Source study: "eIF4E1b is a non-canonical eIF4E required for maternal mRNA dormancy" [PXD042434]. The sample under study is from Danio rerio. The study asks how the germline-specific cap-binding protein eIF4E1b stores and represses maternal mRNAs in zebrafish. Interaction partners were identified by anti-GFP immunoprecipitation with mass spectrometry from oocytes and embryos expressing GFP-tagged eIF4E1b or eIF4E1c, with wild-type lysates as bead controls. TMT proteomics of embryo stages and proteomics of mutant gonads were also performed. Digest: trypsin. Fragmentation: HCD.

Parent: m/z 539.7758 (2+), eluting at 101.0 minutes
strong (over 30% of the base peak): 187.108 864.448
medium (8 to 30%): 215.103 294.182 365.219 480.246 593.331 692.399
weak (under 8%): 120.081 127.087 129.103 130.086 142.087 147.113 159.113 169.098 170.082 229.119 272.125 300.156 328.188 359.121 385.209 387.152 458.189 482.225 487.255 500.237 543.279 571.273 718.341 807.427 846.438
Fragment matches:
immonium F 120.081
y1-H2O 129.103
y1-NH3 130.086
y1 147.113
a2 187.108
b2 215.103
int(LD) 229.119
b3 272.125
y2 294.182
int(LDA) 300.156
int(DVL) 328.188
y3 365.219
int(GDVL) 385.209
b4 387.152
y4 480.246
y5 593.331
y6 692.399
y7 807.427
y8-H2O 846.438
y8 864.448
Peptide call: DVGDVLDAFK - 0.99
PTMs: none | Molecular formula: C48H75N11O17 | Monoisotopic mass: 1077.5342 Da | Intensity explained: 87% | Bond coverage: 8 of 9 | From protein: Eukaryotic translation initiation factor 4 gamma 1a isoform X1 (eif4g1a, A0A8M3B020) | Measured neutral mass: 1077.537 Da